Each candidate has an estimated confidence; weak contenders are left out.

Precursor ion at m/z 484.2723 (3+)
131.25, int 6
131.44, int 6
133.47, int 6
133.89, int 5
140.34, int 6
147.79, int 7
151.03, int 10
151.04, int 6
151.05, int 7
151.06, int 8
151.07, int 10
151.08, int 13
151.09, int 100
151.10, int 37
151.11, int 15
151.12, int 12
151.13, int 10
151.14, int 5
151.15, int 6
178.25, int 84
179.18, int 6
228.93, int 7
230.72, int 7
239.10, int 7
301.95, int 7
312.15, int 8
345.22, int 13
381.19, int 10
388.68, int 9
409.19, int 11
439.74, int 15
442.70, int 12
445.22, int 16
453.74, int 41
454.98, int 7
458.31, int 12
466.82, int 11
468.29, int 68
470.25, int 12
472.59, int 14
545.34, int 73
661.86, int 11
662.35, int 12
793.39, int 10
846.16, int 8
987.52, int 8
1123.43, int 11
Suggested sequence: KTRDEYLSLVAR
Probability: 0.90
Not ruled out: none
Mods: none
Calculated monoisotopic mass: 1449.7940 Da
Error: +0.8 ppm
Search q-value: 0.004
Protein's organism: Homo sapiens
Neutral mass: 1449.795 Da
Order not fixed by the main ion series: T2-Y6, V10-R12
Peak annotations: 345.22 [y3], 388.68 [b6-NH3 2+], 445.22 [b7-NH3 2+], 453.74 [b7 2+], 458.31 [y4], 545.34 [y5], 661.86 [y11 2+], 662.35 [y11 2+ M+1], 793.39 [b6]

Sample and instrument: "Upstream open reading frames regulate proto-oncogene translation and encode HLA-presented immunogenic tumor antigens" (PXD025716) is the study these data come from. Source species: Homo sapiens. Sample conditions: material: CD34-enriched hematopoietic progenitor cells from mobilized blood; clinical group: benign (no hematological malignancy); extract: HLA class I peptides (W6/32 immunoaffinity); method: nano-LC-MS/MS, Orbitrap Fusion Lumos, CID, positive. The spectra come from peptides that were not subjected to protease digestion. Fragmentation = CID.